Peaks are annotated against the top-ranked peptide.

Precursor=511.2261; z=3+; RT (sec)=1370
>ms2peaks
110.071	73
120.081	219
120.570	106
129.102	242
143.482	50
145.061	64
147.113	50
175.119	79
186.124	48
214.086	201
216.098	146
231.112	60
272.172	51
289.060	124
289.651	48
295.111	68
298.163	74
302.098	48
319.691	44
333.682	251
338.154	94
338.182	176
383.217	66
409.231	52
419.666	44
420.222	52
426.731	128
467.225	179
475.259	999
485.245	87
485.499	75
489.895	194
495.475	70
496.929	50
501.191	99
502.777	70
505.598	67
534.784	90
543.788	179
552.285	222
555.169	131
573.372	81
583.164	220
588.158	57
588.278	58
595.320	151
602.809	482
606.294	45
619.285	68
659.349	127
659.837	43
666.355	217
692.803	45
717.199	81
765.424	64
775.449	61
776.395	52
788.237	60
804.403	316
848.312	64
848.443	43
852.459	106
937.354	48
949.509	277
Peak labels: 110.071 = imm H | 120.081 = imm F | 175.119 = y1 | 231.112 = b2-CH4SO | 289.060 = internal-C(triox)H | 289.651 = y4-NH3^2 | 295.111 = b2 | 298.163 = y4^2 | 333.682 = y5^2 | 338.182 = y2 | 383.217 = y6^2 | 426.731 = y7^2 | 467.225 = y3 | 475.259 = y8^2 | 489.895 = parent-CH4SO^3 | 534.784 = y9-H2O^2 | 543.788 = y9^2 | 555.169 = a4 | 583.164 = b4 | 595.320 = y4 | 619.285 = y10^2 | 666.355 = y5 | 692.803 = y11^2 | 765.424 = y6 | 848.312 = b7-H2O | 852.459 = y7 | 937.354 = b8 | 949.509 = y8
Candidate peptides:
1. FM(ox)C(triox)HPSVAKEYR (0.90)
Calculated mass: 1530.6595 Da | Precursor mass error: -2.0 ppm | Bond coverage: 11 of 11 | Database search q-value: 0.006 | From protein: Condensin complex subunit 1 (dpy-28, Q9U2M1) | Protein positions: 1365-1376 | Organism: Caenorhabditis elegans | Neutral mass: 1530.656 Da

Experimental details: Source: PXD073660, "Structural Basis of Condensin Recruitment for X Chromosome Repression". The sample was sourced from Caenorhabditis elegans. Conditions of this sample: treatment: BS3 cross-linking; dose: 0.5 mM BS3; extract: in-gel trypsin digest of cross-linked bands. Protein digestion was performed with trypsin. The instrument in this experiment was Orbitrap Ascend.